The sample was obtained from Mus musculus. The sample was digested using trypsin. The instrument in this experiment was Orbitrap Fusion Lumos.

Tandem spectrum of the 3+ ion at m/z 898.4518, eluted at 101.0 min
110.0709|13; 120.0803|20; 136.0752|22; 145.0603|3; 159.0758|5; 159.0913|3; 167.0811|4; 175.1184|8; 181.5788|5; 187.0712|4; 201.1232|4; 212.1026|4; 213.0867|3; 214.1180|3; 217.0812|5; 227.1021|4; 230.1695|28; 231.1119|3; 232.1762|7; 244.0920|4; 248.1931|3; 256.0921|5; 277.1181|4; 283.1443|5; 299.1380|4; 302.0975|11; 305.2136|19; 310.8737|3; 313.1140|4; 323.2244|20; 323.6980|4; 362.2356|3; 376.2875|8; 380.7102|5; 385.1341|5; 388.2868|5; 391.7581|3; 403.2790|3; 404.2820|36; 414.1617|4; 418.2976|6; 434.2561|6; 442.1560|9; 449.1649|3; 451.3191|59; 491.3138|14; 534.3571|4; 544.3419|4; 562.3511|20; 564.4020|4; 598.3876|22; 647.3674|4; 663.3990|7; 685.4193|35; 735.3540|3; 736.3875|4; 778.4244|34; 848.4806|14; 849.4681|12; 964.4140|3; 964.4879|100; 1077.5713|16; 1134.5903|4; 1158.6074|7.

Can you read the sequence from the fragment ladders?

For the precursor at m/z 898.4518 in charge state 3+, the neutral mass is 2692.334 Da.

y ions: C-terminus first, starting mass water plus a proton (19.018):
y1 451.3191: +432.3013 = K(+304.21)
y2 598.3876: +147.0685 = F
y3 685.4193: +87.0317 = S
y4 848.4806: +163.0613 = Y
y6 1158.6074: +310.1268 = maybe F + Y; order not shown
MH+ - last y ion: 1534.73 = a gap (residues unknown)

Here is the b series, read from the N-terminus and starting from a proton (1.007):
b1 404.2820: +403.2747 = V with the terminal +304.21
b2 491.3138: +87.0318 = S
b3 562.3511: +71.0373 = A
b4 663.3990: +101.0479 = T
b5 778.4244: +115.0254 = D
b6 849.4681: +71.0437 = A
b7 964.4879: +115.0198 = D
b8 1077.5713: +113.0834 = L/I
b9 1134.5903: +57.0190 = G

The complement of y 1158.6074 lies 401.15 from b 1134.5903: a gap (residues unknown)

Partial sequence: (tmtpro)-VSATDADLG{401.15}{310.1268}YSFK(tmtpro). L is written for L/I.

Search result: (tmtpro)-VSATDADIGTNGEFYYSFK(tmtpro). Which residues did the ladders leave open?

401.15 = TNGE (calculated 401.155)
310.1268 = FY (calculated 310.132)
Peptide mass: 2692.352 Da (calculated).

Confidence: 90%
Peak annotations: 451.32 is y1, 598.39 is y2, 685.42 is y3, 848.48 is y4, 1158.61 is y6, 404.28 is b1, 491.31 is b2, 562.35 is b3, 663.40 is b4, 778.42 is b5, 849.47 is b6, 964.49 is b7, 1077.57 is b8, 1134.59 is b9, 544.34 is b3-H2O, 376.29 is a1, 534.36 is a3, 159.08 is int(SA), 187.07 is int(DA), 217.08 is int(TD), 277.12 is int(EF), 302.10 is int(DAD), 414.16 is int(YYS), 120.08 is imm. F, 136.08 is imm. Y, 305.21 is whole tag